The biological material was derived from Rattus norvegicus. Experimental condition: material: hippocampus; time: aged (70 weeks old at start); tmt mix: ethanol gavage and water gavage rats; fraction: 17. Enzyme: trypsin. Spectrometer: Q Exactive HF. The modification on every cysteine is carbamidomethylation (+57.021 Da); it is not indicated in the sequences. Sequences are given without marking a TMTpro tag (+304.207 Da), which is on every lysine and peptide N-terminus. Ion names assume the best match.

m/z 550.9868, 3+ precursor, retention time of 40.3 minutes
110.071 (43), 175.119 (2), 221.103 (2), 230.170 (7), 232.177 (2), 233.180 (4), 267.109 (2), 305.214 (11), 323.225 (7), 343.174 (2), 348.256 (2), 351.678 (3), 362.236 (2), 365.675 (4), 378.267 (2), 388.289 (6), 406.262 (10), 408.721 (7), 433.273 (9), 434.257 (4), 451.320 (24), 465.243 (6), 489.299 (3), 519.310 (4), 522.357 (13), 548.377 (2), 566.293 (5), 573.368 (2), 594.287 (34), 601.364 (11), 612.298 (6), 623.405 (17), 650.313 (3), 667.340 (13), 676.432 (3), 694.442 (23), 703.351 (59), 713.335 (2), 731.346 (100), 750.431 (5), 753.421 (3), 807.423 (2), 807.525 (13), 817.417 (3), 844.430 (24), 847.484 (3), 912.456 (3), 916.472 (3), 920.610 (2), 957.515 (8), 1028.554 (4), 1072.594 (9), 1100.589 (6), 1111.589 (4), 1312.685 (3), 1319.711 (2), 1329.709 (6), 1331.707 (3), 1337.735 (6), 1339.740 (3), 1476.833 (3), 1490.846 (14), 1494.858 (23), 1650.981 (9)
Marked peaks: y1 +K (451.320), y2 +A (522.357), y3 +T (623.405), y4 +A (694.442), y5 +L (807.525), y6 +L (920.610), b1 +C (465.243), b2 +E (594.287), b3 +H (731.346), b4 +L (844.430), b5 +L (957.515), b6 +A (1028.554), y4-H2O (676.432), b3-H2O (713.335), b7-H2O (1111.589), a2 (566.293), a3 (703.351), int(EH) (267.109), Imm-H (110.071), intact tag (305.214)
ID: CEHLLATAK - almost certain
Formula: C60[13C]14H125N15[15N]4O20S; Cleavages seen: 8 of 8; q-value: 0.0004; Species: Rattus norvegicus; Precursor neutral mass: 1649.939 Da; Residues the ladder does not order: none